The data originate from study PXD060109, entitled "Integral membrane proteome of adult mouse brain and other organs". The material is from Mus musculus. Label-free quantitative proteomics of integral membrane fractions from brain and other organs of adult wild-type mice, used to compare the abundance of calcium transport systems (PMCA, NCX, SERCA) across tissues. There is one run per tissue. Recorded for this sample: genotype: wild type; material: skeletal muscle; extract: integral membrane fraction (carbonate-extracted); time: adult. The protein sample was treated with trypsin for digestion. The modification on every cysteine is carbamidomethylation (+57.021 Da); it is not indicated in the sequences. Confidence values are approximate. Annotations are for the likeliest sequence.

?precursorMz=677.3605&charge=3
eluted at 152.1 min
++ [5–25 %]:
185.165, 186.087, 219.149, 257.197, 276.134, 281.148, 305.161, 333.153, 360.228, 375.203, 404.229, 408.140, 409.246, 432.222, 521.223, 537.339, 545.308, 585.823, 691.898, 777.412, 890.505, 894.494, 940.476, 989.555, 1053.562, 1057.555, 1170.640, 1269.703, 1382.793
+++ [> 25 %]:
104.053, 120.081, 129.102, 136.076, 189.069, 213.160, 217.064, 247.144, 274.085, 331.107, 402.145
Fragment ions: {"281.15": "y2 +YV", "409.25": "y3 +K", "537.34": "y4 +K", "894.49": "y7 +DEI", "1057.56": "y8 +Y", "1170.64": "y9 +L", "585.82": "y9^2", "1269.70": "y10 +V", "1382.79": "y11 +L", "691.90": "y11^2", "217.06": "b2 +(+27.99)-GM", "274.09": "b3 +G", "331.11": "b4 +G", "402.15": "b5 +A", "189.07": "a2", "185.17": "internal-VL-CO", "186.09": "internal-GGA", "213.16": "internal-VL", "219.15": "internal-FV-CO", "247.14": "internal-FV", "257.20": "internal-KK", "276.13": "internal-GAF", "333.15": "internal-GGAF", "360.23": "internal-FVL", "375.20": "internal-GAFV", "408.14": "internal-YDE", "521.22": "internal-LYDE", "104.05": "Imm-M", "120.08": "Imm-F", "136.08": "Imm-Y"}
Peptide matches:
* (+27.99)-GMGGAFVLVLYDEIKKYV: fairly high
Modified residues: formylation on the N-terminus; Monoisotopic mass: 2029.0594 Da; Error: +0.1 ppm; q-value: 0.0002; Measured neutral mass: 2029.060 Da; Order taken from the database: G1-M2, F6-V7, D12-I14, Y17-V18